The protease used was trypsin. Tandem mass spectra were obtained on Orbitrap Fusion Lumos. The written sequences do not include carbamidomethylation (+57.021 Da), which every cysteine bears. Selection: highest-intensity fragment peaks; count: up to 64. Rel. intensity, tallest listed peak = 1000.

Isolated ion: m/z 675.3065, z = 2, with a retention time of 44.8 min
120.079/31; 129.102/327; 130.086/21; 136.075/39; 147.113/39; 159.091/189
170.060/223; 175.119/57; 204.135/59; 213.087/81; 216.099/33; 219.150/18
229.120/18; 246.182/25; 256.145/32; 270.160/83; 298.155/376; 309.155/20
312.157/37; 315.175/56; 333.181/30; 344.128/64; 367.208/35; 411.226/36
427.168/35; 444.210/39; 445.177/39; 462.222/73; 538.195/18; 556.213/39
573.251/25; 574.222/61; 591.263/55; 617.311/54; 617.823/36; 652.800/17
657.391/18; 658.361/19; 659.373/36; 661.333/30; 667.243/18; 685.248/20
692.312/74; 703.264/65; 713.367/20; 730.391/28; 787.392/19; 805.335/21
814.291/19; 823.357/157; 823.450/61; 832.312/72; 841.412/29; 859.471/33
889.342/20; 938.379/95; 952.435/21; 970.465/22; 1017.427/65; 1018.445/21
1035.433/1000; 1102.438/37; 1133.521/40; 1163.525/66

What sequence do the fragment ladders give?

Charge 2+ and m/z 675.3065 put the neutral mass of the precursor at 1348.598 Da.

y ladder as read from the C-terminus, with water plus a proton (19.018) as the base:
y1 147.113: +128.095 = K
y2 204.135: +57.022 = G
y3 333.181: +129.046 = E
y4 462.222: +129.041 = E
y5 591.263: +129.041 = E
y6 692.312: +101.049 = T
y7 823.357: +131.045 = M
y8 938.379: +115.022 = D
y9 1035.433: +97.054 = P
y10 1163.525: +128.092 = K
Last y -> MH+ (whole peptide): 186.08 = W

The peptide assignment is WKPDMTEEEGK, for which the calculated mass is 1348.597 Da.

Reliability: secure
Interpreted peaks: 129.102 y_1-H2O; 130.086 y_1-NH3; 147.113 y_1; 159.091 imm W; 204.135 y_2; 213.087 int PD; 298.155 b_2-NH3; 333.181 y_3; 344.128 int PDM; 444.210 y_4-H2O; 445.177 int PDMT; 462.222 y_4; 573.251 y_5-H2O; 574.222 int PDMTE; 591.263 y_5; 692.312 y_6; 703.264 int PDMTEE; 805.335 y_7-H2O; 823.357 y_7; 938.379 y_8; 1017.427 b_8; 1035.433 y_9; 1163.525 y_10